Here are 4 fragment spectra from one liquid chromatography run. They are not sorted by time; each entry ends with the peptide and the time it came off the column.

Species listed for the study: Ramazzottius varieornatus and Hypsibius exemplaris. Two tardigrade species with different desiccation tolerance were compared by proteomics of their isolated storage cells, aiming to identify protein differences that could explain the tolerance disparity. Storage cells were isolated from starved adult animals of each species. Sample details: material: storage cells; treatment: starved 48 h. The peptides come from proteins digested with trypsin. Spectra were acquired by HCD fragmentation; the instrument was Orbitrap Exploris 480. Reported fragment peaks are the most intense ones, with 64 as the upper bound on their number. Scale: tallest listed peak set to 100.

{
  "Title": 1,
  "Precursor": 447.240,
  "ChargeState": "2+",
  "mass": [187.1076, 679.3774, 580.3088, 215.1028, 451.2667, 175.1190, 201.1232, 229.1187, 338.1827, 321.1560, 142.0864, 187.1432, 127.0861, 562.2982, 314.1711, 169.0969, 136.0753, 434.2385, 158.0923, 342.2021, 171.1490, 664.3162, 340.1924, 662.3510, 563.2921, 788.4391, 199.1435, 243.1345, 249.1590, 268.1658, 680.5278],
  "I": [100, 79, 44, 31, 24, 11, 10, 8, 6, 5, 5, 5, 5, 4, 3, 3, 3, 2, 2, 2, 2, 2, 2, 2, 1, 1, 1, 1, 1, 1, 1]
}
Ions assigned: 136.0753 [imm. Y]; 158.0923 [y(1)-NH3]; 171.1490 [VV-CO internal]; 175.1190 [y(1)]; 187.1076 [a(2)]; 199.1435 [VV internal]; 201.1232 [VE-CO internal]; 215.1028 [b(2)]; 229.1187 [VE internal]; 243.1345 [EL internal]; 314.1711 [b(3)]; 321.1560 [y(2)-NH3]; 338.1827 [y(2)]; 340.1924 [y(5)++]; 342.2021 [VEL internal]; 434.2385 [y(3)-NH3]; 451.2667 [y(3)]; 562.2982 [y(4)-H2O]; 580.3088 [y(4)]; 662.3510 [y(5)-NH3]; 679.3774 [y(5)]
Shortlist: {"DVVELYR": "fairly confident", "DVVEIYR": "doubtful"}
Retention time: 63.7 min

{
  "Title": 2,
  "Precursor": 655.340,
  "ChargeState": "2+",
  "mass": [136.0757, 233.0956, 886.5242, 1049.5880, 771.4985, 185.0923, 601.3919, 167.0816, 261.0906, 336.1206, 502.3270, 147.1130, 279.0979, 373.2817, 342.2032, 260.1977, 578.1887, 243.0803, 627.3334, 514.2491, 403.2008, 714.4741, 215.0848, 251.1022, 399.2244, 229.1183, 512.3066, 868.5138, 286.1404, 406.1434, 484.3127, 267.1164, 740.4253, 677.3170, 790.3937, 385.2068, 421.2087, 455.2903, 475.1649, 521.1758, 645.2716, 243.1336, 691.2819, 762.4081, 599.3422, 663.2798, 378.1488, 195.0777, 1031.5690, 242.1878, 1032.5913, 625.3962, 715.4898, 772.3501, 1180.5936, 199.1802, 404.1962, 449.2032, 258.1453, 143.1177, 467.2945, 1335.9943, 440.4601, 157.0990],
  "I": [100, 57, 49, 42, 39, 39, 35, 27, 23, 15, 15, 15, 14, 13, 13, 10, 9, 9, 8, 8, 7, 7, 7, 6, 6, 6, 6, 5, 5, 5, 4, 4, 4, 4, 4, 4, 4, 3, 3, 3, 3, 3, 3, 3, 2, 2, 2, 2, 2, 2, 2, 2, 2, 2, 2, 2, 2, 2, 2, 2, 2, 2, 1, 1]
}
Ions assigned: 136.0757 [imm. Y]; 147.1130 [y(1)]; 229.1183 [VE internal]; 233.0956 [a(2)]; 242.1878 [y(2)-H2O]; 243.0803 [b(2)-H2O]; 243.1336 [EL internal]; 251.1022 [YD-CO internal]; 260.1977 [y(2)]; 261.0906 [b(2)]; 279.0979 [YD internal]; 286.1404 [DGI internal]; 336.1206 [YDG internal]; 342.2032 [IVE internal]; 373.2817 [y(3)]; 385.2068 [DGIV internal]; 399.2244 [GIVE internal]; 406.1434 [b(3)-H2O]; 449.2032 [YDGI internal]; 455.2903 [IVEL internal]; 484.3127 [y(4)-H2O]; 502.3270 [y(4)]; 521.1758 [b(4)-H2O]; 578.1887 [b(5)-H2O]; 601.3919 [y(5)]; 691.2819 [b(6)-H2O]; 714.4741 [y(6)]; 771.4985 [y(7)]; 868.5138 [y(8)-H2O]; 886.5242 [y(8)]; 1031.5690 [y(9)-H2O]; 1049.5880 [y(9)]
Shortlist: {"EMYDGIVELIK": "confident"}
Retention time: 104.5 min

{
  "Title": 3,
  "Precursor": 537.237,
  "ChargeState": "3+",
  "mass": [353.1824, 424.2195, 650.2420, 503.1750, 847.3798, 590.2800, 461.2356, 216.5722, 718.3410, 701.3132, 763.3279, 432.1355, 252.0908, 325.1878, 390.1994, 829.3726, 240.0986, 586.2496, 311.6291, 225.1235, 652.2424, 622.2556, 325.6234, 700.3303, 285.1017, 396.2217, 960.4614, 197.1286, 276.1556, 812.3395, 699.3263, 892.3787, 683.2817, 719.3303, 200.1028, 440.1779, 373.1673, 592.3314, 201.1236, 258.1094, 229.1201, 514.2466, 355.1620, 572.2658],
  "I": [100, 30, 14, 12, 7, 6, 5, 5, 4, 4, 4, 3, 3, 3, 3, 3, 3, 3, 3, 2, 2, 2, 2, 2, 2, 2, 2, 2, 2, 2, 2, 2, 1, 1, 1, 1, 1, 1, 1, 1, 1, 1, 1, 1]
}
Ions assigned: 216.5722 [b(3)++]; 252.0908 [b(4)++]; 276.1556 [y(2)]; 285.1017 [b(2)]; 325.6234 [b(5)++]; 390.1994 [y(3)]; 432.1355 [b(3)]; 461.2356 [y(4)]; 503.1750 [b(4)]; 572.2658 [y(5)-H2O]; 590.2800 [y(5)]; 650.2420 [b(5)]; 699.3263 [b(6)-CH4SO]; 700.3303 [y(6)-H2O]; 701.3132 [y(6)-NH3]; 718.3410 [y(6)]; 763.3279 [b(6)]; 829.3726 [y(7)-H2O]; 847.3798 [y(7)]; 960.4614 [y(8)]
Shortlist: {"HM(+15.99)M(+15.99)AFIEQEANEK": "confident"}
Retention time: 35.7 min

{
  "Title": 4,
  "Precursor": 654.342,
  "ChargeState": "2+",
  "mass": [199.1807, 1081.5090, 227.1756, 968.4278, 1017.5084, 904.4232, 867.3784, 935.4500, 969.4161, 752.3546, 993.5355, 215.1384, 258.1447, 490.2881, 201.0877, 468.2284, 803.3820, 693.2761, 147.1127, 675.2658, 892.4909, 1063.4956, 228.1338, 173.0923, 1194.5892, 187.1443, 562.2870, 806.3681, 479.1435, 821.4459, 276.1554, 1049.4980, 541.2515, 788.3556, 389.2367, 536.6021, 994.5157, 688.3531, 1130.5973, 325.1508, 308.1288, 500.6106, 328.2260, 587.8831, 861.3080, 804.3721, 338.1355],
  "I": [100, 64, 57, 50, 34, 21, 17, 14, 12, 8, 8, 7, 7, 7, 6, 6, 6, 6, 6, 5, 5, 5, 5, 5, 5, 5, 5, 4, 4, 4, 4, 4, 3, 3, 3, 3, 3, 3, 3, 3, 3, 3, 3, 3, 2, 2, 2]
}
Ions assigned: 147.1127 [y(1)]; 187.1443 [IT-CO internal]; 199.1807 [a(2)]; 215.1384 [IT internal]; 227.1756 [b(2)]; 258.1447 [y(2)-H2O]; 276.1554 [y(2)]; 328.2260 [IIT internal]; 389.2367 [y(3)]; 479.1435 [TDM(+15.99)D internal]; 490.2881 [y(4)]; 541.2515 [y(9)++]; 688.3531 [y(6)-CH4SO]; 752.3546 [y(6)]; 803.3820 [y(7)-CH4SO]; 867.3784 [y(7)]; 904.4232 [y(8)-CH4SO]; 968.4278 [y(8)]; 1017.5084 [y(9)-CH4SO]; 1063.4956 [y(9)-H2O]; 1081.5090 [y(9)]; 1130.5973 [y(10)-CH4SO]; 1194.5892 [y(10)]
Shortlist: {"IIITDM(+15.99)DTIEK": "confident"}
Retention time: 60.8 min